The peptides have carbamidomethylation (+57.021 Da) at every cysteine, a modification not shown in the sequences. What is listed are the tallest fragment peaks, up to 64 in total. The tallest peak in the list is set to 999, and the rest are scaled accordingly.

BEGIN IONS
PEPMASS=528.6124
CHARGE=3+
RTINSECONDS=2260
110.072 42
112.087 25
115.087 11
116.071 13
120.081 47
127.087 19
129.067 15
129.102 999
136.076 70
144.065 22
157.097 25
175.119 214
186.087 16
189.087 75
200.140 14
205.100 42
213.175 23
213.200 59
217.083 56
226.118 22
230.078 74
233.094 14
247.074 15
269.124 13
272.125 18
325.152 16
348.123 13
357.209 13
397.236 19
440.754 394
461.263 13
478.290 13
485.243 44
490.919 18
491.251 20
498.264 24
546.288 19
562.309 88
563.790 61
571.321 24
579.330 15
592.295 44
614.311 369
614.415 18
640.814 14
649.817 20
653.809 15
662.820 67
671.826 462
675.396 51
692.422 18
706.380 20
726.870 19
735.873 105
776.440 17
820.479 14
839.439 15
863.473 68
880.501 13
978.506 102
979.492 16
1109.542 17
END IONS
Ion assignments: immonium R-NH3 112.087, immonium F 120.081, y1 175.119, int. ST 189.087, int. TM-CO 205.100, int. DT 217.083, int. TM 233.094, int. MD 247.074, int. DTM 348.123, b3 357.209, y6++ 397.236, y7++ 440.754, y3-NH3 461.263, y3 478.290, y12+++ 490.919, y12+++ iso1 491.251, y8++ 498.264, y4-NH3 562.309, y9++ 563.790, y4 579.330, y10++ 614.311, y11-H2O++ 662.820, y11++ 671.826, y5-NH3 675.396, y5 692.422, y12-H2O++ 726.870, y12++ 735.873, y6-NH3 776.440, y7-NH3 863.473, y7 880.501, y8-NH3 978.506, y9-NH3 1109.542
ID: IKDTMDSTLTFRR (99%)
Modified residues: none
Formula: C67H114N20O22S
Calculated monoisotopic mass: 1582.8137 Da
Precursor error: +1.0 ppm
Share of listed intensity explained: 59%
Cleavages seen: 11 of 12
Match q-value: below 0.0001
Source protein: Succinate dehydrogenase [ubiquinone] iron-sulfur subunit, mitochondrial (DPMN_124049, A0A9D4JRV0)
Protein positions: 76-88
Protein's organism: Dreissena polymorpha

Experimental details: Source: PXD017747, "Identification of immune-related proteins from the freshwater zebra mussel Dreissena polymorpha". The sample derives from Dreissena polymorpha. Proteins were subjected to digestion with trypsin. Analysis was carried out on Q Exactive HF.